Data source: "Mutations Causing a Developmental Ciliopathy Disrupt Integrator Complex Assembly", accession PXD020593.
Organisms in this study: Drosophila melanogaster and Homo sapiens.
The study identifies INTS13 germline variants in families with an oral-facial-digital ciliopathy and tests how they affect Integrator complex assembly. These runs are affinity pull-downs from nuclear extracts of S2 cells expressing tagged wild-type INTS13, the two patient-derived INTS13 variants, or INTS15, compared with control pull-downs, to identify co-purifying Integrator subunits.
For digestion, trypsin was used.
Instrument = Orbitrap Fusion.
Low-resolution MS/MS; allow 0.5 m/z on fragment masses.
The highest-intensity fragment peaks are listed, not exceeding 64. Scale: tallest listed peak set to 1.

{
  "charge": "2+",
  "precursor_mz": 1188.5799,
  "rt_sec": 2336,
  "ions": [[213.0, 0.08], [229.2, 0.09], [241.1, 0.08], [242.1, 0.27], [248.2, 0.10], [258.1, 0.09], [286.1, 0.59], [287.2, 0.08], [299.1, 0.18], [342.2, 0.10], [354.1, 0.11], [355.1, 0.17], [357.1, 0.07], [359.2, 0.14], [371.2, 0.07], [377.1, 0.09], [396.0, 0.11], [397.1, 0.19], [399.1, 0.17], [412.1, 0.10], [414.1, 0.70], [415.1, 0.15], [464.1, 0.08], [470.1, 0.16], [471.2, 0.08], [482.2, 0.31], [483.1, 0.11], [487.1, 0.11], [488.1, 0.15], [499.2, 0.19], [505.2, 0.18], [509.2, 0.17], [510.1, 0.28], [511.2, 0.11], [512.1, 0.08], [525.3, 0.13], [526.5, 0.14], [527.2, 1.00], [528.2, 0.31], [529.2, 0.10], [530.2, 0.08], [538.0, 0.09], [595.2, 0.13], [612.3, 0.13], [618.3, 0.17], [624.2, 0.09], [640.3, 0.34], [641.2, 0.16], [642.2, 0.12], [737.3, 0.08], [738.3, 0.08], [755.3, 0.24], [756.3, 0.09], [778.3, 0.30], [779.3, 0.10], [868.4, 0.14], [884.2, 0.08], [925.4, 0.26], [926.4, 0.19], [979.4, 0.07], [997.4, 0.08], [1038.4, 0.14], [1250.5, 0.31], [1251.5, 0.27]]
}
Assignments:
| m/z | ion |
|---|---|
| 248.2 | y2 +TK |
| 377.1 | y3 +E |
| 505.2 | y4 +Q |
| 618.3 | y5 +L |
| 778.3 | y6 +C[Carbamidomethyl] |
| 925.4 | y7 +F |
| 1038.4 | y8 +I |
| 1250.5 | y10 +PD |
| 286.1 | b3 +DGL |
| 414.1 | b4 +Q |
| 527.2 | b5 +L |
| 640.3 | b6 +I |
| 755.3 | b7 +D |
| 868.4 | b8 +L |
| 997.4 | b9 +E |
| 359.2 | y3-18 |
| 487.1 | y4-18 |
| 488.1 | y4-17 |
| 397.1 | b4-17 |
| 509.2 | b5-18 |
| 510.1 | b5-17 |
| 737.3 | b7-18 |
| 979.4 | b9-18 |
| 258.1 | a3 |
| 499.2 | a5 |
| 612.3 | a6 |
| 415.1 | b4 13C |
| 511.2 | b5-17 13C |
| 528.2 | b5 13C |
| 641.2 | b6 13C |
| 756.3 | b7 13C |
| 779.3 | y6 13C |
| 1251.5 | y10 13C |
Rank 1: DGLQLIDLEEPDIFC[Carbamidomethyl]LQETK
Confidence: 0.99
Source protein: Recombination repair protein 1 (Rrp1, P27864)
Precursor neutral mass: 2375.145 Da